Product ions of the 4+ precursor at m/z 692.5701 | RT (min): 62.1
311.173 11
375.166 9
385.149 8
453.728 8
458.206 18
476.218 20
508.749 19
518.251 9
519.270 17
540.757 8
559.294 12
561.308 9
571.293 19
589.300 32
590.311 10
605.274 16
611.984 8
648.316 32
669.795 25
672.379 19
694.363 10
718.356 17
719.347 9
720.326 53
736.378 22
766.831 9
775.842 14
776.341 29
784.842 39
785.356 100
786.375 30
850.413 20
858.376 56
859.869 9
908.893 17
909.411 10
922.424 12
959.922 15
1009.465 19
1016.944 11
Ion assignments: 311.17 = b(3)-CH4SO | 375.17 = b(3) | 458.21 = b(4)-H2O | 476.22 = b(4) | 519.27 = y(4) | 540.76 = y(9)++ | 561.31 = a(5) | 571.29 = b(5)-H2O | 589.30 = b(5) | 605.27 = y(10)++ | 648.32 = y(5) | 669.80 = y(11)++ | 718.36 = b(6)-H2O | 719.35 = b(6)-NH3 | 720.33 = y(12)++ | 736.38 = b(6) | 775.84 = y(13)-H2O++ | 784.84 = y(13)++ | 850.41 = b(7) | 858.38 = y(14)++ | 908.89 = y(15)++ | 922.42 = y(7) | 1009.47 = y(8)
Peptide candidates:
1. LM[+15.9949]NTLFNTTFETEEASHHEAC[+71.0371]VR 99%
Chemical formula: C117H179N33O41S2 | Calculated mass: 2766.2378 Da | Bonds covered: 16 of 22 | Protein: Septin-8 (SEPTIN8, Q92599) | Location: 60-82 | Taxon: Homo sapiens | Termini: one end was not made by the enzyme | Order not shown by the fragments: L1-N3, A20-R23

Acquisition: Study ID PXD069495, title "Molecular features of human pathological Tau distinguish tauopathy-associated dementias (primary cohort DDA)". Sample from Homo sapiens. The sample: material: cerebral cortex; clinical group: chronic traumatic encephalopathy; extract: sarkosyl-insoluble fraction. Digestion was done with trypsin. Instrument of acquisition: timsTOF Pro.